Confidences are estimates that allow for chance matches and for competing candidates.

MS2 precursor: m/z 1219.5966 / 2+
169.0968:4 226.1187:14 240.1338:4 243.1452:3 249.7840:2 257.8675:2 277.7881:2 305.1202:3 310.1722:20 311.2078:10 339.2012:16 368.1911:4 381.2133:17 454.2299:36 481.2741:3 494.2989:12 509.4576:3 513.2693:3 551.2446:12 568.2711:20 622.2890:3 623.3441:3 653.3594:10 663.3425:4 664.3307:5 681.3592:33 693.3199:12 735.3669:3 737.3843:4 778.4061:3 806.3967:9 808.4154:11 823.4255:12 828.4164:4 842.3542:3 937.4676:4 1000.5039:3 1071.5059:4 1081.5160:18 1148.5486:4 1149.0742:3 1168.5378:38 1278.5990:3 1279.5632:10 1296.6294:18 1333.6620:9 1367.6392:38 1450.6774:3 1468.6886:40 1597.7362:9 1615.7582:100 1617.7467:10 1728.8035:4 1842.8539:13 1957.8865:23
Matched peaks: 310.17 -> y2 +YK | 381.21 -> y3 +A | 494.30 -> y4 +L | 623.34 -> y5 +E | 737.38 -> y6 +N | 808.42 -> y7 +A | 937.47 -> y8 +E | 1081.52 -> y10 +GS | 1168.54 -> y11 +S | 1296.63 -> y12 +Q | 1367.64 -> y13 +A | 1468.69 -> y14 +T | 1615.76 -> y15 +F | 1842.85 -> y17 +NI | 1957.89 -> y18 +D | 1148.55 -> y22^2 | 240.13 -> b3 +AAP | 368.19 -> b5 +AG | 481.27 -> b6 +L | 823.43 -> b9 +DNI | 1278.60 -> y12-H2O | 1279.56 -> y12-NH3 | 1450.68 -> y14-H2O | 1597.74 -> y15-H2O | 693.32 -> b8-NH3 | 806.40 -> b9-NH3 | 169.10 -> int. AP | 226.12 -> int. PAG | 339.20 -> int. PAGL | 454.23 -> int. PAGLD | 568.27 -> int. PAGLDN
Putative IDs:
#1 AAPAGLDNIFTAQSGSEANELAYK	almost certain
Elemental formula: C106H164N28O38
Precursor mass error: +1.0 ppm
Matched intensity: 79%
Cleavages seen: 18 of 23
Neutral mass: 2437.179 Da

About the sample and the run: Derived from Verticillium dahliae JR2. Sample conditions: strain: JR2; material: mycelium; medium: potato dextrose medium; time: 72 h growth; extract: GFP-Trap affinity pull-down. The protein sample was treated with trypsin for digestion. MS instrument: Q Exactive HF. Fragment peaks have been charge-reduced to 1+ wherever their charge could be determined.